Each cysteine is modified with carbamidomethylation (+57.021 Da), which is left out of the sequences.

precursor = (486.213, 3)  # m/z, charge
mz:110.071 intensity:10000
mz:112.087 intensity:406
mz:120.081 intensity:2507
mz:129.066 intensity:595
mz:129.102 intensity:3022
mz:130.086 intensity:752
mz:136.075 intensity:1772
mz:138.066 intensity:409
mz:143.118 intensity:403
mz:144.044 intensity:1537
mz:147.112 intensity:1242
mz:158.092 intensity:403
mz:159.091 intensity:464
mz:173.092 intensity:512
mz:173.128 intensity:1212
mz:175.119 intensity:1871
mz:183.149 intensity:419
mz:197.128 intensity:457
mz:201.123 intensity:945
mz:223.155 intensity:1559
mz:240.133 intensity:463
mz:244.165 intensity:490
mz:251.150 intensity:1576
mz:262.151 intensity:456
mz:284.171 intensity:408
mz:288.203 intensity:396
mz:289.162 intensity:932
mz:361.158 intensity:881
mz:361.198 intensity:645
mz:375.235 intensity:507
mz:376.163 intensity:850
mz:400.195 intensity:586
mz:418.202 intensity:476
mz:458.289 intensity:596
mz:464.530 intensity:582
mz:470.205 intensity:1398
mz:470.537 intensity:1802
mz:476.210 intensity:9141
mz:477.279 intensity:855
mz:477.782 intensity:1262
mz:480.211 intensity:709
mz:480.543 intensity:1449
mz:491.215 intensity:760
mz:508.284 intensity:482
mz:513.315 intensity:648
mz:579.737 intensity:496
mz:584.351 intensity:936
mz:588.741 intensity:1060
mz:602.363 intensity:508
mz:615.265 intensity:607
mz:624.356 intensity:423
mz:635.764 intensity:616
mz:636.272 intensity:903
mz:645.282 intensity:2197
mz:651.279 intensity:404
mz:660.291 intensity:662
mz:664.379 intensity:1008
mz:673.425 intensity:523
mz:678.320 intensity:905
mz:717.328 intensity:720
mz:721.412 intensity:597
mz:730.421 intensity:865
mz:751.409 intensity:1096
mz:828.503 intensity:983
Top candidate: no confident match
Observed mass: 1455.617 Da

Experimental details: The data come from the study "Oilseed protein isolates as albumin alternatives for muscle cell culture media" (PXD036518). Experimental condition: organism: Brassica napus; material: rapeseed protein isolate; extract: alkaline extraction, acid precipitation, soluble at pH 7.2, ultrafiltration 3 kDa. Digestion of the proteins employed trypsin. Instrument used: Orbitrap Exploris 480. Fragmentation used: HCD.